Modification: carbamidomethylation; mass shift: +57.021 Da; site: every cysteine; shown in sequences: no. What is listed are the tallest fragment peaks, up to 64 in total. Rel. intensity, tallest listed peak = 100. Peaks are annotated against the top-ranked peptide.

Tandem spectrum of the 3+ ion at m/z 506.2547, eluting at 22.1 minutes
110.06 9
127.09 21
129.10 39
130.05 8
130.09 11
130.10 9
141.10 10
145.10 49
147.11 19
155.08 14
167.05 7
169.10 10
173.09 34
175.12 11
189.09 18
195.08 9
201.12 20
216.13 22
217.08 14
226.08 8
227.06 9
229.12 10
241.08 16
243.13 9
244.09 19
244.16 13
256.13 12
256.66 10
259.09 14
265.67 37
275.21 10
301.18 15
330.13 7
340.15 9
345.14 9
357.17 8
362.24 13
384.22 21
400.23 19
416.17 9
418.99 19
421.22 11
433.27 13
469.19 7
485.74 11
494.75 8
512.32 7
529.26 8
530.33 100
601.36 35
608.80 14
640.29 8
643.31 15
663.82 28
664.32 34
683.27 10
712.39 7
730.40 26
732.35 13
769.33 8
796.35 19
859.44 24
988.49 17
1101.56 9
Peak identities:
175.12: y1
730.40: y6
859.44: y7
988.49: y8
494.75: y8²⁺
1101.56: y9
259.09: b2
416.17: b3
529.26: b4
712.39: y6-H2O
421.22: y7-H2O²⁺
485.74: y8-H2O²⁺
241.08: b2-H2O
256.13: b4-H2O²⁺
640.29: b5-H2O
769.33: b6-H2O
Ranking:
  EER[Deamidated]IEELEEALR (confidence 75%)
  EER[Deamidated]IEEELEALR (confidence 15%)
These differ by one swap of neighbours.

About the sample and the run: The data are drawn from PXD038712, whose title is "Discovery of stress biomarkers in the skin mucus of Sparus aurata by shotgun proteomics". Biological source: Sparus aurata. Sample details: material: skin mucus; treatment: hypoxia. Enzyme: trypsin. Instrument | Q Exactive.